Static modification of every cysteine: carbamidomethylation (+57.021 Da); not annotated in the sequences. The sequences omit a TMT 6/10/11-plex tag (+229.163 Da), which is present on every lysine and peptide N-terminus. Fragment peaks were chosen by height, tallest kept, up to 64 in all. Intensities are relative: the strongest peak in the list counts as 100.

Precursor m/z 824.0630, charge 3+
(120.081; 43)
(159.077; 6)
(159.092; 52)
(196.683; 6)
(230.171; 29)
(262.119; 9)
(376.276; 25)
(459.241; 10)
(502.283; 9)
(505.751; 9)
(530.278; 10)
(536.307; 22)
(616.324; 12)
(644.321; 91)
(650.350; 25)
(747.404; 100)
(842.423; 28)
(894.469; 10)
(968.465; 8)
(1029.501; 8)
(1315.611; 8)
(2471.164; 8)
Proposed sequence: DNANPTWSAEFNFPNCK
Confidence in the match: 0.99
Close rivals: none
Modified residues: only the fixed ones
Matched intensity: 93%
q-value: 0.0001
From protein: Novel protein (si:ch211-240l19.8, Q5RI57)
Species: Danio rerio
Fragment annotation:
* 747.40 = y4
* 644.32 = b4
* 159.09 = imm. W
* 120.08 = imm. F
* 230.17 = cleaved tag
* 842.42 = b6
* 376.28 = y1
* 650.35 = y3
* 536.31 = y2
* 616.32 = a4
* 459.24 = b2
* 894.47 = y5
* 530.28 = b3
* 262.12 = int FN
* 502.28 = a3
* 1315.61 = b10
* 159.08 = int SA

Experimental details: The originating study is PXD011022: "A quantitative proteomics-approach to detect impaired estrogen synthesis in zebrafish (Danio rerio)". The origin of the sample is Danio rerio. Conditions of this sample: material: liver; time: 21 days exposure. Proteins were proteolysed with trypsin. Measured on Q Exactive.